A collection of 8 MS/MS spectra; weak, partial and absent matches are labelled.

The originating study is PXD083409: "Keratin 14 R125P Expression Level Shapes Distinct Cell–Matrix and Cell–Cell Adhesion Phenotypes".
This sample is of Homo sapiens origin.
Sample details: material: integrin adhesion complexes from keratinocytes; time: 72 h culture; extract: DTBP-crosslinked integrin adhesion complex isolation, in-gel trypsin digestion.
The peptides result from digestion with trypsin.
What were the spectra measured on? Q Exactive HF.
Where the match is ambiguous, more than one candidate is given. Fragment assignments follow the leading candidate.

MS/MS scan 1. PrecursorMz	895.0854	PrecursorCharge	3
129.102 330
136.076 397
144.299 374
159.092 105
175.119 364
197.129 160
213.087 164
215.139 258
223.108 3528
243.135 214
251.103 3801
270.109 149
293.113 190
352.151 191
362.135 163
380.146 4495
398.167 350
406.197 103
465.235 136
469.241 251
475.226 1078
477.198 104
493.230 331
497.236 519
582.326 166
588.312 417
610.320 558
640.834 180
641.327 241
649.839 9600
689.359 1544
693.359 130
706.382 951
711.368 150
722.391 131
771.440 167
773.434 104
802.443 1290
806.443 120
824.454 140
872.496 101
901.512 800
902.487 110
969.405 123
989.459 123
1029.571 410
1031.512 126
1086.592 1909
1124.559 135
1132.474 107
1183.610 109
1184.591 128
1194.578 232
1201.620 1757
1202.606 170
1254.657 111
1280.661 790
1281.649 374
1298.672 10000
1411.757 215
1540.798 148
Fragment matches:
175.12 → y1
773.43 → y7
1031.51 → y9
1194.58 → y10
969.41 → b8
1132.47 → b9
136.08 → immonium Y
159.09 → immonium W
Matches:
- SRTEAESWYQTKYEELQQTAGR, carrying a sodium ion in place of a proton (+21.982 Da) at an undetermined site (about even)

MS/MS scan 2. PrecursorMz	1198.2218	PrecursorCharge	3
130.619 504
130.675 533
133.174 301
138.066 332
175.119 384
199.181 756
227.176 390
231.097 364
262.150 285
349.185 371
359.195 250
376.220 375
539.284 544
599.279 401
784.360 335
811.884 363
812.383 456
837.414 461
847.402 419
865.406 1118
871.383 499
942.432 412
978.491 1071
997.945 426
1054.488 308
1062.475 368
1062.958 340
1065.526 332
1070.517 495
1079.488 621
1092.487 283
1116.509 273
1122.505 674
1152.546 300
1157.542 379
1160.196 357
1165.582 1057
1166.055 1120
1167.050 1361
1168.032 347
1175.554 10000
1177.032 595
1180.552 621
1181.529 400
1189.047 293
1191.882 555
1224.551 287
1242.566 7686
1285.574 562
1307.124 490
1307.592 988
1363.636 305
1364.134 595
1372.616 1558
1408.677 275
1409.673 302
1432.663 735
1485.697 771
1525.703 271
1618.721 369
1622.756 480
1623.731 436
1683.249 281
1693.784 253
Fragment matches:
175.12 → y1
262.15 → y2
349.19 → y3
1092.49 → y21++
1307.59 → y25++
1364.13 → y26++
1432.66 → y27++
1525.70 → y29++
1618.72 → y31++
1683.25 → y32++
1122.51 → y32+++
1160.20 → y33+++
227.18 → b2
865.41 → b8
978.49 → b9
1065.53 → b10
1152.55 → b11
1408.68 → b13
812.38 → b16++
1242.57 → y12-H2O
1485.70 → y14-H2O
847.40 → b8-H2O
1079.49 → b21-H2O++
1157.54 → b22-H2O++
199.18 → a2
837.41 → a8
1191.88 → parent-H2O+++
1409.67 → b13 M+1
Matches:
- LLEGEDAHLSSQQASGQSYSSREVFTSSSSSSSR as its M+1 isotope (highly likely)

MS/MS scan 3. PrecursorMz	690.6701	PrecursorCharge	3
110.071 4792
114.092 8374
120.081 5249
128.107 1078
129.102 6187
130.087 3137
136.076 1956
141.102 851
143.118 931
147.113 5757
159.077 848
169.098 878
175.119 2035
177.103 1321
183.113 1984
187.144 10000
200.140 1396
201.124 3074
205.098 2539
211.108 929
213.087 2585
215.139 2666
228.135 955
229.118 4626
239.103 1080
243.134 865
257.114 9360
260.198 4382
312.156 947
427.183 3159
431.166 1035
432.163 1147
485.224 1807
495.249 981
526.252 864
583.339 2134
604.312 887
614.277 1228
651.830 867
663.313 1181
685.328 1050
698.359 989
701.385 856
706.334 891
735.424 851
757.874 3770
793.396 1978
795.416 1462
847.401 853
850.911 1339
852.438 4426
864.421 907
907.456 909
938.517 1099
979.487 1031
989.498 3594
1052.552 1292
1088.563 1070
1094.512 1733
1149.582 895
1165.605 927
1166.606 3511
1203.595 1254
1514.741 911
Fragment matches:
147.11 → y1
260.20 → y2
583.34 → y4
698.36 → y5
795.42 → y6
852.44 → y7
989.50 → y8
495.25 → y8++
1088.56 → y9
1203.60 → y10
651.83 → y11++
1514.74 → y13
757.87 → y13++
793.40 → y14++
850.91 → y15++
907.46 → y16++
257.11 → b2
485.22 → b4
129.10 → y1-H2O
130.09 → y1-NH3
239.10 → b2-H2O
114.09 → a1
229.12 → a2
141.10 → internal-AP-CO
169.10 → internal-AP
213.09 → internal-PD
312.16 → internal-PDV
427.18 → internal-PDVD
526.25 → internal-PDVDV
663.31 → internal-PDVDVH
110.07 → immonium H
Matches:
- (+42.01)-VDIDAPDVDVHGPDWHLK (highly likely)

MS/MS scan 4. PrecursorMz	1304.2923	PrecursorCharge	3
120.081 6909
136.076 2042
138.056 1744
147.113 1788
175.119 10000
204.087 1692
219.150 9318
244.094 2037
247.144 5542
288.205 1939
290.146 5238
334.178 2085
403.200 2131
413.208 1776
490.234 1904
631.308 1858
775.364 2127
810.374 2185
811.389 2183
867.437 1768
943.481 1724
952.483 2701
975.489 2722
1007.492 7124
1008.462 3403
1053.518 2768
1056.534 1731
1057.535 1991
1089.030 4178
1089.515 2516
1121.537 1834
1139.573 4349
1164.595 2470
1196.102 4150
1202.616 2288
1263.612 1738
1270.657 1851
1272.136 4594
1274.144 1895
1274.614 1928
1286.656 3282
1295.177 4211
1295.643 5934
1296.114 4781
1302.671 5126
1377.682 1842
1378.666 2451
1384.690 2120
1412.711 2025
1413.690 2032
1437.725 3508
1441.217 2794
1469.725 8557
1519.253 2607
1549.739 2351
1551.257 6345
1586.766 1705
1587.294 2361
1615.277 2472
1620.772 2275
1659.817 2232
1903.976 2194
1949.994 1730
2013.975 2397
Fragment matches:
175.12 → y1
290.15 → y2
1008.46 → y8
1121.54 → y9
1378.67 → y11
1549.74 → y13
775.36 → y13++
1620.77 → y14
867.44 → y15++
1903.98 → y17
952.48 → y17++
1053.52 → y19++
1089.03 → y20++
1139.57 → y21++
1196.10 → y22++
1274.14 → y24++
1302.67 → y25++
1412.71 → y27++
1441.22 → y28++
1469.73 → y29++
1551.26 → y30++
1586.77 → y31++
1615.28 → y32++
247.14 → b2
334.18 → b3
810.37 → b9
1057.54 → y9-CH4SO
943.48 → y17-H2O++
1270.66 → y25-CH4SO++
1437.73 → y29-CH4SO++
1519.25 → y30-CH4SO++
403.20 → b4-H2O
490.23 → b5-H2O
219.15 → a2
244.09 → internal-NE
120.08 → immonium F
136.08 → immonium Y
Matches:
- FVSSSSSGAYGGGYGGVLTASDGLLAGNEKLTM(+15.99)QNLN(+0.98)DR (about even)
- FVSSSSSGAYGGGYGGVLTASDGLLAGNEKLTM(+15.99)Q(+0.98)NLNDR (less likely)
- FVSSSSSGAYGGGYGGVLTASDGLLAGNEKLTM(+15.99)QN(+0.98)LNDR (less likely)

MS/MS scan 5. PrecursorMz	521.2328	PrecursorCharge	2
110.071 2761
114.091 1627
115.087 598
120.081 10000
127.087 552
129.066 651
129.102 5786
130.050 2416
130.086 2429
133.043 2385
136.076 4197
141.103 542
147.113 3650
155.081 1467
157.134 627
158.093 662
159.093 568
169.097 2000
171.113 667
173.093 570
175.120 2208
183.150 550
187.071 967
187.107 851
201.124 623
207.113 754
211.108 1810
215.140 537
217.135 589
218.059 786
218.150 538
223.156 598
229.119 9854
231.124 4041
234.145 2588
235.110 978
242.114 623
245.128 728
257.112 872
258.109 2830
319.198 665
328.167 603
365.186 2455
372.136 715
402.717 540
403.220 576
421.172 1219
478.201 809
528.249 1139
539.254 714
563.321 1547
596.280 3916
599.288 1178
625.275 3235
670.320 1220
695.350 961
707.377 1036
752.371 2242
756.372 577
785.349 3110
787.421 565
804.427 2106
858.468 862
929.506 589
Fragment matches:
147.11 → y1
234.15 → y2
365.19 → y3
528.25 → y4
599.29 → y5
670.32 → y6
785.35 → y7
257.11 → b2
372.14 → b3
129.10 → y1-H2O
130.09 → y1-NH3
130.05 → a1
229.12 → a2
258.11 → internal-DAA
421.17 → internal-DAAY
136.08 → immonium Y
Matches:
- (+42.01)-DVDAAYMSK (highly likely)

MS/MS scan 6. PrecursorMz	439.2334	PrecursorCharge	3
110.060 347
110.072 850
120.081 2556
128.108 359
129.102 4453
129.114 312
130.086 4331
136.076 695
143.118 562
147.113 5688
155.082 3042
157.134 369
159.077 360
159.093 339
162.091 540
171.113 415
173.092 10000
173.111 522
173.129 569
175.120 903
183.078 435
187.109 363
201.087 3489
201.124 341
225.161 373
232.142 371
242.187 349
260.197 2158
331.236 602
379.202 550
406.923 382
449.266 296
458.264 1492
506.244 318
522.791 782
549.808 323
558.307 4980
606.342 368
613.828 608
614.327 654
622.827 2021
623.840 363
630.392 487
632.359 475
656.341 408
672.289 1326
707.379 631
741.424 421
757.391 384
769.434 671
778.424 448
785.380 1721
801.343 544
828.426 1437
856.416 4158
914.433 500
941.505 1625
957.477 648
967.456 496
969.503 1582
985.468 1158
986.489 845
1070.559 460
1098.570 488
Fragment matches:
147.11 → y1
260.20 → y2
331.24 → y3
630.39 → y6
458.26 → y8++
522.79 → y9++
558.31 → y10++
622.83 → y11++
201.09 → b2
985.47 → b9
129.10 → y1-H2O
130.09 → y1-NH3
242.19 → y2-H2O
449.27 → y8-H2O++
1098.57 → y10-NH3
613.83 → y11-H2O++
183.08 → b2-H2O
967.46 → b9-H2O
173.09 → a2
129.11 → immonium R
614.33 → y11-H2O++ M+1
Matches:
- AEAEERGELALK (almost certain)

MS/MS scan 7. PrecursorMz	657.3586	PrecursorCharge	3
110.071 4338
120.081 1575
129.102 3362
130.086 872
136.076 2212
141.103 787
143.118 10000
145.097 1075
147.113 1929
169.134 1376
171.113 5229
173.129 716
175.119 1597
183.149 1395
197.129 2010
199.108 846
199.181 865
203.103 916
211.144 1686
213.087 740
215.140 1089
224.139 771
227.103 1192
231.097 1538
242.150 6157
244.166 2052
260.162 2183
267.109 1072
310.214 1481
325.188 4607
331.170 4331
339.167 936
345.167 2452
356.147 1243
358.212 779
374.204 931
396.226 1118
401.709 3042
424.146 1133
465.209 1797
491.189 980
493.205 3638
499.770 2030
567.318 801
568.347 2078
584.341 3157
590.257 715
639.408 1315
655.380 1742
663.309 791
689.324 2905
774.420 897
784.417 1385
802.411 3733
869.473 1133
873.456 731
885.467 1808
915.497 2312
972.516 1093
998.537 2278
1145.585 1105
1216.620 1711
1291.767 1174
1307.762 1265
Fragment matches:
147.11 → y1
260.16 → y2
374.20 → y3
584.34 → y5
655.38 → y6
784.42 → y7
885.47 → y8
998.54 → y9
1307.76 → y12
171.11 → b2
663.31 → b6
972.52 → b9
129.10 → y1-H2O
130.09 → y1-NH3
242.15 → y2-H2O
567.32 → y5-NH3
143.12 → a2
310.21 → internal-PVL
325.19 → internal-PLN
356.15 → internal-PEE
396.23 → internal-APLN
493.21 → internal-PEEH
590.26 → internal-PEEHP
689.32 → internal-PEEHPV
110.07 → immonium H
Matches:
- VAPEEHPVLLTEAPLNP(+15.99)K (more likely than not)
- VAPEEHPVLLTEAP(+15.99)LNPK (less likely)

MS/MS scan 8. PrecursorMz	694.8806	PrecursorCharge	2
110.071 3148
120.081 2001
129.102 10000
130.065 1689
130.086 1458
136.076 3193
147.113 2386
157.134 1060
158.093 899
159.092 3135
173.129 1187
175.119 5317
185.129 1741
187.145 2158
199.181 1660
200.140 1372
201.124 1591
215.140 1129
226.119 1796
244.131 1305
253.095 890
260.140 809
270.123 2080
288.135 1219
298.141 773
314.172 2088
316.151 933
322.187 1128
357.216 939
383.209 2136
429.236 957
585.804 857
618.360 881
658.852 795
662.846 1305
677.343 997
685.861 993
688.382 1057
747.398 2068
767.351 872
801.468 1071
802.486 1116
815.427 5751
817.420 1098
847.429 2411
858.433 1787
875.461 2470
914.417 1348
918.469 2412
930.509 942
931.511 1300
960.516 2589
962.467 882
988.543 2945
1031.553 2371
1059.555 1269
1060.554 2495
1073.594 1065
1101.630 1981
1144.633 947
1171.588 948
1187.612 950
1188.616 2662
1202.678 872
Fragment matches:
147.11 → y1
618.36 → y5
747.40 → y6
875.46 → y7
988.54 → y8
1101.63 → y9
1202.68 → y10
288.14 → b2
129.10 → y1-H2O
130.09 → y1-NH3
200.14 → y2-H2O
201.12 → y2-NH3
858.43 → y7-NH3
270.12 → b2-H2O
383.21 → b3-H2O
260.14 → a2
159.09 → immonium W
Matches:
- WTLLQEQK(+57.02)SAK (more likely than not)